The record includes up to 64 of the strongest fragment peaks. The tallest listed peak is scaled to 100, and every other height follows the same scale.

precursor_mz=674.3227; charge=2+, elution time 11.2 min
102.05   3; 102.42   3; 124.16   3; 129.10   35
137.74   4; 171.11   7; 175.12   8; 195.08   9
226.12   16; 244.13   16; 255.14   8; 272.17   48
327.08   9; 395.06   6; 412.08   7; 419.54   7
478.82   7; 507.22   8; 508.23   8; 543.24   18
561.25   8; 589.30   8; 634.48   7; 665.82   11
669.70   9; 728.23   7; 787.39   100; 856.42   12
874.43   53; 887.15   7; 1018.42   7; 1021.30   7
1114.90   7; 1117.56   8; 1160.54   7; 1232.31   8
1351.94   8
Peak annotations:
175.12,y(1) +R
272.17,y(2) +P
589.30,y(5) +STE
787.39,y(7) +PT
874.43,y(8) +S
1117.56,y(10) +DK
561.25,b(5)
255.14,y(2)-NH3
856.42,y(8)-H2O
543.24,b(5)-H2O
102.05,a(1)
665.82,precursor-NH3++
244.13,int(DK)
Possible peptides:
- ETDKSPTSTEPR [secure, 99%]
Modifications: none
Theoretical neutral mass: 1346.6314 Da
Matched intensity: 59%
Order not shown by the fragments: E1-T2, D3-K4, P6-T7, S8-E10

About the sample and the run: Experimental condition: run type: standard. Fragmentation mode: HCD. Origin: chemical peptide synthesis.